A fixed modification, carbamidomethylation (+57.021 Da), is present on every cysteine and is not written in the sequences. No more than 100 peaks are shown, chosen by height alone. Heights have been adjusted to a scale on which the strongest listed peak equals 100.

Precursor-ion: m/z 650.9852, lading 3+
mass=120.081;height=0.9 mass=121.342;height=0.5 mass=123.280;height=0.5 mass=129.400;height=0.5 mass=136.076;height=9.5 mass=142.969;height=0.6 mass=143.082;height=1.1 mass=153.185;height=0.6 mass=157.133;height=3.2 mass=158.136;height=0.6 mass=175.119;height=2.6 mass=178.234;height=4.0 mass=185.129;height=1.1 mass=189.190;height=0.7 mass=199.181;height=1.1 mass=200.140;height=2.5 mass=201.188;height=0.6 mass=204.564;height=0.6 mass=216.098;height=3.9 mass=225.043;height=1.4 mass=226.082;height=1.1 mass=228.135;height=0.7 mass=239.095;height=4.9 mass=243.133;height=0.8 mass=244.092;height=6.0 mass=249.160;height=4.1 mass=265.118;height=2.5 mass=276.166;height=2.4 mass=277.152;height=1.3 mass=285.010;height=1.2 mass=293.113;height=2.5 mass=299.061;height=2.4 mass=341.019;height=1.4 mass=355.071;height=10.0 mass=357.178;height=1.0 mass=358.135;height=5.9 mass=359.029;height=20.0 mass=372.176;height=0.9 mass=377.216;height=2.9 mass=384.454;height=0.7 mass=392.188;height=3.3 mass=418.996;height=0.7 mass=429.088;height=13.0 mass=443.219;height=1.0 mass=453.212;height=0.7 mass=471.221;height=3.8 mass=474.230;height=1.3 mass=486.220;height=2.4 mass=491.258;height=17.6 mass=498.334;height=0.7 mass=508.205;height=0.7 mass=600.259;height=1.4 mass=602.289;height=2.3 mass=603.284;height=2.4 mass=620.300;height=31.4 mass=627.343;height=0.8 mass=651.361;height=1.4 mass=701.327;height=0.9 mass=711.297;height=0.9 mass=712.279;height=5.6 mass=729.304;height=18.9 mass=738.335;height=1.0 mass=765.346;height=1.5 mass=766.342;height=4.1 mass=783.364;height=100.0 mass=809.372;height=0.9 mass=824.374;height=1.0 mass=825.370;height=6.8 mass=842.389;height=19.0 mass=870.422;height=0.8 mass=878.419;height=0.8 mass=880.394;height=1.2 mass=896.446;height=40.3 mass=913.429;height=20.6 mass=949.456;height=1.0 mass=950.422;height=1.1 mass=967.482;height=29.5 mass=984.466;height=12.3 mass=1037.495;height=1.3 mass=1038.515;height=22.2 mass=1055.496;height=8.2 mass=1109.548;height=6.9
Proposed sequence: NENIEELAAAIYENTTR (confident, 99%)
Modifications: none
Molecular formula: C82H131N23O32
Monoisotopic mass: 1949.9330 Da
Precursor error: +0.4 ppm
Matched intensity: 84%
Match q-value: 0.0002
Taxon: Trichoplusia ni
Neutral mass: 1949.934 Da
Order taken from the database: N1-E2
Identified fragments:
immonium Y: 136.076
int AA: 143.082
int LA-CO: 157.133
int LA-CO 13C: 158.136
y1: 175.119
int LA: 185.129
int NI-CO: 200.140
a2: 216.098
b2-H2O: 226.082
int NI: 228.135
int IE: 243.133
b2: 244.092
int IY-CO: 249.160
int YE-CO: 265.118
y2: 276.166
int IY: 277.152
int YE: 293.113
int ENI: 357.178
b3: 358.135
int IEE: 372.176
y3: 377.216
y6²⁺: 392.188
b4-H2O: 453.212
b4: 471.221
y4-NH3: 474.230
int ENIE: 486.220
y4: 491.258
int YENT: 508.205
b5: 600.259
y5-H2O: 602.289
y5: 620.300
b6-H2O: 711.297
b6-NH3: 712.279
b6: 729.304
y6-H2O: 765.346
y6-NH3: 766.342
y6: 783.364
b7-H2O: 824.374
b7-NH3: 825.370
b7: 842.389
y7: 896.446
b8: 913.429
y8: 967.482
b9: 984.466
b10-H2O: 1037.495
y9: 1038.515
b10: 1055.496
y10: 1109.548

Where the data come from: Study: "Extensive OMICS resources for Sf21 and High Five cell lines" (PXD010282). Species listed for the study: Spodoptera frugiperda and Trichoplusia ni. Sample conditions: strain: High Five; material: cells; extract: tryptic peptides, high pH reversed-phase prefractionated; method: MaxQuant Andromeda peak list, HCD FTMS. Digestion enzyme: trypsin. Peaks come from MaxQuant's processed lists, in which most multiply charged fragments are given as 1+.